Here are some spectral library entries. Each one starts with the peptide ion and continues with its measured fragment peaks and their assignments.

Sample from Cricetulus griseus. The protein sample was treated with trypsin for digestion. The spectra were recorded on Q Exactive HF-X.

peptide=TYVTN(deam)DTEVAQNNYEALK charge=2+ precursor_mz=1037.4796
147.112[147] y1+
149.074[102]
173.128[71] int VT-CO
175.118[191]
201.124[125] int VT
204.086[68]
217.082[68] int TN(deam)
237.123[785] a2+
251.150[75]
260.197[101] y2+
265.118[999] b2+
276.065[127]
279.133[163]
280.154[155]
288.203[68]
292.078[136]
298.165[108]
308.148[161]
326.159[734]
331.232[164] y3+
332.108[113] int TN(deam)D
347.102[111]
364.187[211] b3+
383.215[85]
389.250[129]
391.234[308]
407.105[269]
411.212[432]
415.144[65]
429.223[317]
431.177[79] int VTN(deam)D
433.155[66] int TN(deam)DT
460.275[160] y4+
465.235[83] b4+
472.289[76]
478.140[85]
519.295[151]
536.286[135]
544.187[78]
562.193[112]
609.270[93]
623.338[113] y5+
643.258[102]
649.368[72]
661.266[130]
714.292[64]
721.916[419]
731.375[125]
737.376[92] y6+
739.322[109]
760.315[67]
833.373[80]
842.474[72]
851.426[326] y7+
891.407[89]
906.469[90]
912.410[70]
925.372[89] b8+
942.543[73]
962.461[134] y8-NH3+
967.439[81]
973.281[130]
973.499[132]
979.484[323] y8+
988.436[97]
997.437[86]
1005.498[79]
1005.945[113]
1006.432[158] b9-H2O+
1015.459[98]
1019.456[150]
1024.969[65]
1027.955[73]
1028.471[98] precursor-H2O++
1033.497[64] y9-NH3+
1050.522[976] y9+
1085.598[184]
1086.612[205]
1094.565[85]
1149.592[678] y10+
1152.585[82]
1213.645[69]
1214.648[109]
1261.603[99] y11-NH3+
1277.651[92]
1278.642[395] y11+
1314.725[65]
1315.696[97]
1379.693[372] y12+
1428.728[77]
1429.742[116]
1493.726[94]
1494.724[288] y13+
1530.789[97]
1595.785[104]
1609.732[214] y14+
1692.758[67] y15-H2O+
1693.755[78] y15-NH3+
1710.778[409] y15+
1809.825[94] y16+
Reliability: secure

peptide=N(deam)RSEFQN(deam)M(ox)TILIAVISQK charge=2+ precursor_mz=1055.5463
147.113[94] y1+
199.180[21] int IL-CO
201.123[29] int IS
213.159[26] int VI
216.098[63] int SQ
227.175[27] int IL
231.077[21]
239.149[22]
240.135[37]
255.109[26] b2-NH3+
257.161[75] y2-H2O+
258.144[128] y2-NH3+
272.134[20] b2+
275.172[110] y2+
284.196[37] int IAV
298.212[29] int LIA
309.155[23]
327.167[28]
344.194[28] y3-H2O+
345.177[35] y3-NH3+
362.203[516] y3+
397.280[20] int LIAV
405.206[23]
457.278[28] y4-H2O+
475.288[313] y4+
488.208[56] b4+
554.720[43] b9-H2O++
563.729[45] b9++
574.356[164] y5+
579.264[33]
588.265[32]
606.271[52]
611.263[101] b10-H2O++
620.269[124] b10++
621.263[23]
635.275[25] b5+
644.812[86]
645.399[264] y6+
667.805[44] b11-H2O++
668.305[47] b11-H2O++ isotope
676.811[256] b11++
701.357[49]
703.328[24]
712.329[28]
724.347[34] b12-H2O++
733.353[165] b12++
736.872[64]
758.477[98] y7+
759.865[33] b13-H2O++
760.365[56] b13-NH3++
763.336[55] b6+
768.871[166] b13++
786.410[27]
818.409[38] b14++
850.371[65] a7+
871.564[101] y8+
878.362[250] b7+
966.035[55] y17-CH4SO++
984.650[38] y9+
998.035[65] y17++
998.533[101] y17++ isotope
1014.546[40]
1015.037[120]
1023.547[999] precursor-CH4SO++
1025.408[21] b8+
1046.553[55]
1047.037[132] precursor-NH3++
1062.456[21] b9-CH4SO+
1108.437[22] b9-H2O+
1126.449[45] b9+
1168.737[51] y11-CH4SO+
1175.534[60] b10-CH4SO+
1211.533[26] a10+
1232.731[38] y11+
1239.531[176] b10+
1241.520[28]
1288.618[77] b11-CH4SO+
1324.627[21] a11+
1352.618[189] b11+
1373.702[28]
1401.706[86] b12-CH4SO+
1437.707[37] a12+
1465.702[148] b12+
1467.719[33]
1472.741[87] b13-CH4SO+
1536.737[152] b13+
1543.818[42]
1571.808[114] b14-CH4SO+
1573.787[28]
1607.821[46] a14+
1635.806[164] b14+
1656.890[34]
1684.894[108] b15-CH4SO+
1720.901[50] a15+
1748.896[128] b15+
1771.913[41] b16-CH4SO+
1817.900[28] b16-H2O+
1818.878[27]
1835.943[52]
1964.985[22]
Reliability: secure

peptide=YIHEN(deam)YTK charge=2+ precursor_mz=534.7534
74.061[199] immonium T
83.050[40]
84.045[104] immonium E-H2O
84.081[457] immonium K-NH3
86.097[816] immonium L/I
87.056[43]
101.072[68]
101.108[34] immonium K
102.056[102] immonium E
110.072[605] immonium H
112.051[92]
115.087[43]
116.071[46]
120.081[89]
127.087[71]
129.102[728] y1-H2O+
130.087[329] y1-NH3+
133.043[42]
133.061[34]
136.064[84]
136.076[999] immonium Y
138.055[240]
138.066[45]
141.066[61]
143.118[35]
147.066[54]
147.113[717] y1+
148.060[48]
152.057[347]
155.082[98]
156.077[165]
157.134[39]
159.077[77]
166.062[54]
171.149[34]
172.133[52]
173.094[51]
174.149[49]
175.119[136]
187.145[41]
201.125[79]
202.053[64]
211.278[140]
219.080[47]
226.158[34]
230.152[38] y2-H2O+
231.100[35]
239.117[40]
243.190[42]
248.161[127] y2+
249.099[35] int HE-H2O
249.160[791] a2+
251.151[52] int IH
253.091[36]
256.092[196]
260.197[482]
261.200[489]
267.107[126] int HE
272.173[38]
274.103[444]
277.157[64] b2+
300.886[55]
304.164[35]
316.109[116]
359.195[94]
360.195[182]
364.128[51]
370.181[49]
376.226[158]
382.135[163] int HEN(deam)
387.188[46]
388.193[113]
396.201[38] b3-H2O+
396.679[882] y6++
411.227[156] y3+
414.209[142] b3+
442.911[33]
453.219[161] y7++
455.239[36]
481.251[40]
498.275[61]
508.231[41] y4-H2O+
516.287[325]
517.217[117]
526.245[216] y4+
545.199[147] int HEN(deam)Y
628.241[101]
637.290[54] y5-H2O+
646.252[85]
655.293[252] y5+
658.287[123] b5+
664.264[57]
774.355[78] y6-H2O+
792.352[604] y6+
821.331[34] b6+
837.426[32]
851.341[59]
904.378[35] b7-H2O+
905.439[56] y7+
972.486[37]
Reliability: secure

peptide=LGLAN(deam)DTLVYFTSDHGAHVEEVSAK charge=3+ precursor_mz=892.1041
185.129[134] int LA
187.145[101]
197.129[131]
218.150[124] y2+
229.119[115] int VE
231.078[661]
239.175[135]
242.150[177] int GLA
284.197[535] b3+
287.141[273]
305.182[357] y3+
312.155[130]
327.238[114] a4+
332.109[119] int N(deam)DT
334.176[154]
349.140[116]
355.234[101] b4+
357.177[120] int GLAN(deam)
404.250[156] y4+
405.204[693]
427.183[172]
445.193[145] int N(deam)DTL
487.159[266]
502.174[95]
516.232[177]
533.297[113] y5+
544.261[99]
554.237[95]
572.255[152]
573.250[91]
582.303[100] y11++
615.300[141]
618.257[108]
639.294[142]
657.302[141]
662.339[233] y6+
667.291[119]
668.333[105] b7-H2O+
675.312[340]
685.296[390]
686.324[241] b7+
690.309[119]
703.307[999]
710.373[106]
721.315[350]
722.328[151]
733.846[288] y14++
742.353[121]
745.840[114]
760.362[213]
761.390[180] y7+
770.355[248]
778.370[136]
785.421[119]
788.359[501]
806.372[295]
807.381[594] y15++
828.311[165]
830.478[103]
873.344[152]
879.910[121] b17-H2O++
880.423[116] b17-NH3++
888.914[881] b17++
898.464[170] y8+
929.442[141] y17-H2O++
938.450[757] y17++
994.990[293] y18++
1026.537[530] y10+
1027.596[275]
1045.519[338] y19++
1094.526[99] y20-NH3++
1103.025[321] y20++
1115.505[92]
1134.637[340]
1135.122[523]
1136.105[147]
1151.537[140] y21-H2O++
1157.497[134]
1160.548[538] y21++
1161.521[295]
1163.578[393] y11+
1178.550[102]
1187.048[140] y22-H2O++
1196.068[561] y22++
1242.636[150]
1243.646[185]
1252.608[117] y23++
1272.611[91] y24-NH3++
1278.605[114] y12+
1281.105[125] y24++
1338.574[155]
1353.665[98]
1365.638[233] y13+
1373.594[115]
1466.697[272] y14+
1467.682[202]
1472.645[103]
1613.751[219] y15+
1776.802[310] y16+
1875.872[95] y17+
Reliability: secure